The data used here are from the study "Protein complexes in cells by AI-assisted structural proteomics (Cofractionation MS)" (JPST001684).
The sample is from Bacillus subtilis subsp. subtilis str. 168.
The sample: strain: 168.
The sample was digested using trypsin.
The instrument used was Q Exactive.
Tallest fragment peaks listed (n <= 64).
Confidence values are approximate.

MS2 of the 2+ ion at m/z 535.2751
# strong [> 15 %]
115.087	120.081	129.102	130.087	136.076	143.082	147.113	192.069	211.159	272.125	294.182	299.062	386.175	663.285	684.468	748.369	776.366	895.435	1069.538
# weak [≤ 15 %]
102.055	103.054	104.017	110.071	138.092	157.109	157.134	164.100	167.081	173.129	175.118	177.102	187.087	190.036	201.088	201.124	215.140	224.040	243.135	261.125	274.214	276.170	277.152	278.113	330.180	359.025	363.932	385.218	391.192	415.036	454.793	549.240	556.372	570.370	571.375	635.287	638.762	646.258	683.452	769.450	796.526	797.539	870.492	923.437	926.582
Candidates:
  RNDYNLFK	very strong
Mods: none | Theoretical neutral mass: 1068.5352 Da | Matched intensity: 61% | Protein match: Glutamate synthase [NADPH] large chain (gltA, P39812) | Protein positions: 815-822 | Organism: Bacillus subtilis | Order not fixed by the main ion series: R1-D3
Explained peaks: 147.11 = y(1), 294.18 = y(2), 386.18 = b(3), 549.24 = b(4), 663.29 = b(5), 776.37 = b(6), 923.44 = b(7), 129.10 = y(1)-H2O, 130.09 = y(1)-NH3, 276.17 = y(2)-H2O, 277.15 = y(2)-NH3, 895.44 = y(7)-H2O, 646.26 = b(5)-NH3, 635.29 = a(5), 748.37 = a(6), 1069.54 = p, 278.11 = internal-YN, 120.08 = imm(F), 136.08 = imm(Y)